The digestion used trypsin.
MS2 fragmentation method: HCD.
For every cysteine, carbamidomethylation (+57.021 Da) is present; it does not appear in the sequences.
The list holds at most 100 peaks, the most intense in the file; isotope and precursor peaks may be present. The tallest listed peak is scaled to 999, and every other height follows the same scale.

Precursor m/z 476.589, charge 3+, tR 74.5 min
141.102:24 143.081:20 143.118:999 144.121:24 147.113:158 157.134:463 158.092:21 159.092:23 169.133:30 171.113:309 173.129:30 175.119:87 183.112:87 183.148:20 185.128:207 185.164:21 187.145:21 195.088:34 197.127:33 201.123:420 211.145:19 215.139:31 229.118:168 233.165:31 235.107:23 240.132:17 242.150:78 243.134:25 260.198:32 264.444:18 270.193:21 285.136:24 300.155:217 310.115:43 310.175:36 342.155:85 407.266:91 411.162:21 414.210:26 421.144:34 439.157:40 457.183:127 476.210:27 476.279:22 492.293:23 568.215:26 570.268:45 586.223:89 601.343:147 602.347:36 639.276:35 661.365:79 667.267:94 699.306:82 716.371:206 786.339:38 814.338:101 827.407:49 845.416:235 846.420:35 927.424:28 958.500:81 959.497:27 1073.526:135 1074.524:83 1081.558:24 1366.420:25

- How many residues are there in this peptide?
  13 residues long.

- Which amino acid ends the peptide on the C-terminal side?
  Lysine (K).

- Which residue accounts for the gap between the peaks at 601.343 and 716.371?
  The separation is 115.028, consistent with aspartate (D) at residue mass 115.027.

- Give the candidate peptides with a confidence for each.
  GLALDLEDGHFIK (prob. 99%)

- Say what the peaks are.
  143.118: a2, 157.134: int. LA-CO, 201.123: int. LD-CO, 171.113: b2, 845.416: y7, 300.155: int. ALD, 185.128: int. LA, 716.371: y6, 229.118: int. LD, 147.113: y1, 601.343: y5, 1073.526: y9, 457.183: int. DGHF, 407.266: y3, 342.155: int. GHF, 1074.524: y9 13C, 958.500: y8, 242.150: b3, 827.407: b8, 310.115: int. DGH, 439.157: int. EDGH, 602.347: y5 13C, 846.420: y7 13C, 195.088: int. GH, 260.198: y2, 215.139: int. LE-CO, 959.497: y8 13C, 414.210: y7-H2O^2+, 243.134: int. LE, 144.121: a2 13C, 285.136: int. HF